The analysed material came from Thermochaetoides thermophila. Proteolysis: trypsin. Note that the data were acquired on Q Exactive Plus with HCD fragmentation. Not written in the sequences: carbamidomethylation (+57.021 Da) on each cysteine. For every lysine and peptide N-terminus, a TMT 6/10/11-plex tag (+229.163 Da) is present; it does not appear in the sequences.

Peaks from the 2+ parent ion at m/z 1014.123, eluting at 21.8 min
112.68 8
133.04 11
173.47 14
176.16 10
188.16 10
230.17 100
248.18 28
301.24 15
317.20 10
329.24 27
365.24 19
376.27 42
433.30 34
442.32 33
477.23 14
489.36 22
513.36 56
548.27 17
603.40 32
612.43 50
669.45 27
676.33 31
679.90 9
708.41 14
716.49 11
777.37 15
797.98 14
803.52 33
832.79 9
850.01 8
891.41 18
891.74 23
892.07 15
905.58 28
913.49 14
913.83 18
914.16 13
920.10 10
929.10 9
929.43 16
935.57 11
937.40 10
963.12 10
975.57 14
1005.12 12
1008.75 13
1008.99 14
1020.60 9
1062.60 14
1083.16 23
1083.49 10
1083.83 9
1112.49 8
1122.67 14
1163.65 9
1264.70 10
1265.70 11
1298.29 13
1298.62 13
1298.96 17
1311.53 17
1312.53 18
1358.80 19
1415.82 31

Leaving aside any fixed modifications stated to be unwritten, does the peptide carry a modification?
No modification to report.

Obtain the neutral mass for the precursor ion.
With 1.00728 as the proton mass, (m/z − 1.00728) × 2 = 2026.231 Da.

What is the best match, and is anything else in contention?
1) VLAVGPGALDKDGK, probability 0.99

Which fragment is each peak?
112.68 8 unassigned
133.04 11 unassigned
173.47 14 unassigned
176.16 10 unassigned
188.16 10 unassigned
230.17 100 whole tag
248.18 28 unassigned
301.24 15 a1
317.20 10 unassigned
329.24 27 b1
365.24 19 unassigned
376.27 42 y1
433.30 34 y2
442.32 33 b2
477.23 14 unassigned
489.36 22 unassigned
513.36 56 b3
548.27 17 unassigned
603.40 32 unassigned
612.43 50 b4
669.45 27 b5
676.33 31 unassigned
679.90 9 y9^2+
708.41 14 y10^2+
716.49 11 unassigned
777.37 15 unassigned
797.98 14 b12^2+
803.52 33 unassigned
832.79 9 unassigned
850.01 8 y13^2+
891.41 18 unassigned
891.74 23 unassigned
892.07 15 unassigned
905.58 28 y4
913.49 14 unassigned
913.83 18 unassigned
914.16 13 unassigned
920.10 10 unassigned
929.10 9 unassigned
929.43 16 unassigned
935.57 11 unassigned
937.40 10 unassigned
963.12 10 unassigned
975.57 14 unassigned
1005.12 12 prec-18^2+
1008.75 13 unassigned
1008.99 14 unassigned
1020.60 9 y5
1062.60 14 unassigned
1083.16 23 unassigned
1083.49 10 unassigned
1083.83 9 unassigned
1112.49 8 unassigned
1122.67 14 b10
1163.65 9 unassigned
1264.70 10 unassigned
1265.70 11 unassigned
1298.29 13 unassigned
1298.62 13 unassigned
1298.96 17 unassigned
1311.53 17 unassigned
1312.53 18 unassigned
1358.80 19 y9
1415.82 31 y10

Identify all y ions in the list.
y1, y2, y4, y5, y9, y10 and y13.